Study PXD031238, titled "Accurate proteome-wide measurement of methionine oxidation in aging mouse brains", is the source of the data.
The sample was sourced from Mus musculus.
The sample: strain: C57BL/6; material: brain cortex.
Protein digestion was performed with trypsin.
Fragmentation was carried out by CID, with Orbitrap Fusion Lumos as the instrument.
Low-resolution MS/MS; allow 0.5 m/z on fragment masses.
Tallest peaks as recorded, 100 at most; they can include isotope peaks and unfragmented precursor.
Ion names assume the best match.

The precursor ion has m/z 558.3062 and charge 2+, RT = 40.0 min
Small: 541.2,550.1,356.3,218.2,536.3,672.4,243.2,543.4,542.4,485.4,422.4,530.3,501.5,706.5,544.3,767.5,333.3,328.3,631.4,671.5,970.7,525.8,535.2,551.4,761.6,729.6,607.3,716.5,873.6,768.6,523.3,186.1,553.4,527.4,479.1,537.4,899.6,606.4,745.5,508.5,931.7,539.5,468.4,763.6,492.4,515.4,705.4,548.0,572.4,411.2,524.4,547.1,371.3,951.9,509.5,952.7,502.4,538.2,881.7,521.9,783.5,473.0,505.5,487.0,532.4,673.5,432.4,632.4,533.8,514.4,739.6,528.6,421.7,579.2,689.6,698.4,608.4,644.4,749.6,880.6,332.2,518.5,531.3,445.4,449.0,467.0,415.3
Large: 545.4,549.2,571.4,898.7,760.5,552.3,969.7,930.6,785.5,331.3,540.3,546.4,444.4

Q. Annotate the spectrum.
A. 218.2 (y2 +AQ); 331.3 (y3 +I); 444.4 (y4 +I); 545.4 (y5 +T); 745.5 (y7 +TV); 873.6 (y8 +Q); 930.6 (y9 +G); 186.1 (b2 +NA); 243.2 (b3 +G); 371.3 (b4 +Q); 571.4 (b6 +TV); 672.4 (b7 +T); 785.5 (b8 +I); 898.7 (b9 +I); 969.7 (b10 +A); 527.4 (y5-H2O); 767.5 (b8-H2O); 880.6 (b9-H2O); 543.4 (a6); 549.2 (parent-H2O^2+); 445.4 (y4 isotope); 546.4 (y5 isotope); 572.4 (b6 isotope); 673.5 (b7 isotope); 899.6 (b9 isotope); 931.7 (y9 isotope); 970.7 (b10 isotope)

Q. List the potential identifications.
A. NAGQTVTIIAQ (confidence 99%)

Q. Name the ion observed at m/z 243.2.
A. Identity of m/z 243.2: b3 - the first 3 residues (NAG), charge 1+.

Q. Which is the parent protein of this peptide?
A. Disks large homolog 4 (Dlg4, Q62108), residues 381 to 391.

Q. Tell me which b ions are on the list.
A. b2, b3, b4, b6, b7, b8, b9 and b10.

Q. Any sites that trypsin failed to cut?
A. There are none.